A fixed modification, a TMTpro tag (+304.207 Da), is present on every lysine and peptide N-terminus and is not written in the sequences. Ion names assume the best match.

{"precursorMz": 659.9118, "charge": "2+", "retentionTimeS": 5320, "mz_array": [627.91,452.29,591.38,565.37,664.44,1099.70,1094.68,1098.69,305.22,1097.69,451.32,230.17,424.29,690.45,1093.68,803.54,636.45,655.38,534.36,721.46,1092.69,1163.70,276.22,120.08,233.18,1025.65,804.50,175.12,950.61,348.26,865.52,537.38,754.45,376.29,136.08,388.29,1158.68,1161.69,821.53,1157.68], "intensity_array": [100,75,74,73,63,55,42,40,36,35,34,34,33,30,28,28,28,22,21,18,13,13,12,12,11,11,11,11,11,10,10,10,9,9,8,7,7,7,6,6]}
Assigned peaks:
mz,ion
451.32,y1 +K
565.37,y2 +N
664.44,y3 +V
721.46,y4 +G
655.38,b4
754.45,b5 +V
376.29,a1
305.22,intact tag
Proposed peptides:
  VHGGVNK (0.95)
Error: +5.8 ppm
Explained intensity: 25%
Bond coverage: 4 of 6
Precursor neutral mass: 1317.809 Da
Stretches of unproven order: V1-G3

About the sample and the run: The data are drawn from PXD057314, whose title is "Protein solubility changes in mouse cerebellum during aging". Sample species: Mus musculus. Sample conditions: run type: fraction series; material: cerebellum; fraction: 42. The protease used was trypsin. Fragmentation: HCD; instrument: Orbitrap Exploris 480.